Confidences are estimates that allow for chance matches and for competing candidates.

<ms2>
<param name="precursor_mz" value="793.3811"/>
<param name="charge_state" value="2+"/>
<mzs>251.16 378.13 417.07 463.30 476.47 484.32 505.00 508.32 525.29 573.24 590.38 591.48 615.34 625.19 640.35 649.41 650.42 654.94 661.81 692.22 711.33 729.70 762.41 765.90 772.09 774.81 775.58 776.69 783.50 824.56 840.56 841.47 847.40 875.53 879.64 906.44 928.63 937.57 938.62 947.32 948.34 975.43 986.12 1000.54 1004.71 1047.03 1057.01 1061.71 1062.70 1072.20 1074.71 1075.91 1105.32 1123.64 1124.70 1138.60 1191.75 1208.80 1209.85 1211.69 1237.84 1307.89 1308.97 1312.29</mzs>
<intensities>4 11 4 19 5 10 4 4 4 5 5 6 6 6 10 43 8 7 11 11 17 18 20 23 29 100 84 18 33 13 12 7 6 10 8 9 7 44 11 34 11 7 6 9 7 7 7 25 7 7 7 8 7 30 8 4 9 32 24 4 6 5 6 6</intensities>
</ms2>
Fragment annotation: a2 at 251.16 | b3 at 378.13 | y4 at 463.30 | b4 at 525.29 | y5 at 649.41 | y5 isotope at 650.42 | b6 at 711.33 | y6 at 762.41 | b7 at 824.56 | y7 at 875.53 | b8 at 937.57 | b8 isotope at 938.62 | y8 at 1004.71 | y9 at 1061.71 | y9 isotope at 1062.70 | b9 at 1123.64 | b9 isotope at 1124.70 | y10-NH3 at 1191.75 | y10 at 1208.80 | y10 isotope at 1209.85
Suggested sequence: DYVFGELIWSDNK
Posterior probability: 99%
Formula: C74H104N16O23
Calculated mass: 1584.7460 Da
Bonds covered: 7 of 12
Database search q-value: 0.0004
Neutral mass: 1584.748 Da

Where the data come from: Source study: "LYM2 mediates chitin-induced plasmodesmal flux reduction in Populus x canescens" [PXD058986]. Sample species: Populus tremula x Populus alba. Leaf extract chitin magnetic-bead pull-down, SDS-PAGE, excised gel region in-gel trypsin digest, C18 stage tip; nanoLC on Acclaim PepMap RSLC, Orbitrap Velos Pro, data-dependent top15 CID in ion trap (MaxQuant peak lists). Experimental condition: strain: INRA 717-1B4; material: leaf; extract: chitin bead affinity pull-down, SDS-PAGE gel slice in-gel tryptic digest. Proteolysis was carried out with trypsin. Instrument of acquisition: LTQ Orbitrap Velos. Fragments were measured at unit resolution, so match them within 0.5 m/z.